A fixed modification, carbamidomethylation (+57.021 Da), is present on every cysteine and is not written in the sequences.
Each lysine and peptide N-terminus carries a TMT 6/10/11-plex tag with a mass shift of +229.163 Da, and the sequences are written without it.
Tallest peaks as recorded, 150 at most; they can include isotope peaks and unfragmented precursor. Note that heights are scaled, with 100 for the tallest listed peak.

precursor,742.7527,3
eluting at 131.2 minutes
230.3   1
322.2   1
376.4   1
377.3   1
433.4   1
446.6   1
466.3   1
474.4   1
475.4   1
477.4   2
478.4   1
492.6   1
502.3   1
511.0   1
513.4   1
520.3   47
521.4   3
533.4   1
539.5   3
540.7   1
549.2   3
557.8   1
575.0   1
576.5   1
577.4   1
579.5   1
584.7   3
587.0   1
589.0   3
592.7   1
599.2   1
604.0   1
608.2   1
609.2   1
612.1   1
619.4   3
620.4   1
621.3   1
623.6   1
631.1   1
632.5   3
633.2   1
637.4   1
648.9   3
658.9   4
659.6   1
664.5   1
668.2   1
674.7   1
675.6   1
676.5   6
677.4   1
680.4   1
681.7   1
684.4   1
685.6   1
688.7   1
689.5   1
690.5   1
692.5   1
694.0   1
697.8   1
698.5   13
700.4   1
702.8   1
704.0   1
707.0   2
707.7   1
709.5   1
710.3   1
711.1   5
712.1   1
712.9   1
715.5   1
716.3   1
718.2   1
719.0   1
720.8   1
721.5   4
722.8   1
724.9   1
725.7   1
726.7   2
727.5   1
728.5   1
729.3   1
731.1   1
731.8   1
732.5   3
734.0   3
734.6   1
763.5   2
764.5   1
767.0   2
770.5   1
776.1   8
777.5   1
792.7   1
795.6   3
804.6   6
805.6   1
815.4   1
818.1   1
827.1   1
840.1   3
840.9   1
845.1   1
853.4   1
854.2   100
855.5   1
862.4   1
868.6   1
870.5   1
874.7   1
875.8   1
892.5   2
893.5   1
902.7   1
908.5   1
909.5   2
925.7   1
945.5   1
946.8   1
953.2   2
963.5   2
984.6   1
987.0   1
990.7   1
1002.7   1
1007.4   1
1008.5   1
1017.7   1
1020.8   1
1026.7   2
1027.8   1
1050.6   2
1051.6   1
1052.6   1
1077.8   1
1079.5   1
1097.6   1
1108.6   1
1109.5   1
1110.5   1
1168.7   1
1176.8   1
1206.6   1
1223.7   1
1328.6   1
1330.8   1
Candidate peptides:
  HIVIISGAGVSAESGVPTFR - 99%
Molecular formula: C97[13C]4H165N26[15N]O29
Error: -0.4 ppm
Cleavages seen: 9 of 19
Protein match: NAD-dependent protein deacylase sirtuin-5, mitochondrial (SIRT5, Q9NXA8)
Neutral mass: 2225.236 Da
Order taken from the database: H1-G9, P17-F19
Peak identities: 520.3 = y4; 619.4 = y5; 676.5 = y6; 763.5 = y7; 892.5 = y8; 1050.6 = y10; 539.5 = b9(2+); 589.0 = b10(2+); 632.5 = b11(2+); 732.5 = b13(2+); 776.1 = b14(2+); 804.6 = b15(2+); 854.2 = b16(2+); 1026.7 = b19(2+); 795.6 = b15-H2O(2+); 521.4 = y4 13C; 620.4 = y5 13C; 677.4 = y6 13C; 764.5 = y7 13C; 893.5 = y8 13C; 1051.6 = y10 13C

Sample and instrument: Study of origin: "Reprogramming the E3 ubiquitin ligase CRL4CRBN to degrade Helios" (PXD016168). organism=Homo sapiens. Recorded for this sample: run type: fraction series; strain: Jurkat; material: cells; health: T-cell acute lymphoblastic leukemia cell line; time: 4 hours; tmt channels: vehicle (DMSO) x3, ALV1 1 µM, ALV2 1 µM; fraction: 22. Protein digestion was performed with trypsin. MS2 spectra: CID, acquired on Orbitrap Fusion Lumos. Expect fragment mass errors of up to 0.5 m/z.